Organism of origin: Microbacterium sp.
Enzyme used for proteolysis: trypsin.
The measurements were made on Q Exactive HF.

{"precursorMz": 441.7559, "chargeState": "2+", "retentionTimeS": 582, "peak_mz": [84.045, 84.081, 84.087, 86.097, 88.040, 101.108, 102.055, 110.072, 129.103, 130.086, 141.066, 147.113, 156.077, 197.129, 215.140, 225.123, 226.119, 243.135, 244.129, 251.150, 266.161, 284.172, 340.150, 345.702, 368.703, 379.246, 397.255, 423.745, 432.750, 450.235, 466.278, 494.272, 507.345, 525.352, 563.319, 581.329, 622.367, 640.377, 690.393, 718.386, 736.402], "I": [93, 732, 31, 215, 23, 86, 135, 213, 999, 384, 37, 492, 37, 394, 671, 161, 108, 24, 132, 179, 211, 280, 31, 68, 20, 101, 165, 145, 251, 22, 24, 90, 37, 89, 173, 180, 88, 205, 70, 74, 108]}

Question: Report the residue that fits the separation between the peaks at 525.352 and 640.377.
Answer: The gap equals 115.025 and corresponds to aspartate (D), which has a residue mass of 115.027.

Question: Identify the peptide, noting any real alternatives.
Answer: ELDKLHK
How sure: 99%
Alternative assignments: nothing close

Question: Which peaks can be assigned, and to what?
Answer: {"129.10": "y(1)-18", "84.08": "immonium K-17", "215.14": "a(2)", "147.11": "y(1)", "130.09": "y(1)-17", "284.17": "y(2)", "432.75": "p-18^2", "86.10": "immonium L/I", "110.07": "immonium H", "266.16": "y(2)-18", "640.38": "y(5)", "581.33": "b(5)-18", "251.15": "LH internal", "397.26": "y(3)", "225.12": "b(2)-18", "102.06": "a(1)", "244.13": "DK internal", "736.40": "b(6)", "379.25": "y(3)-18", "84.05": "immonium E-18", "494.27": "DKLH internal", "525.35": "y(4)", "622.37": "y(5)-18", "101.11": "immonium K", "718.39": "b(6)-18", "340.15": "b(3)-18", "243.14": "b(2)", "88.04": "immonium D", "368.70": "b(6)^2"}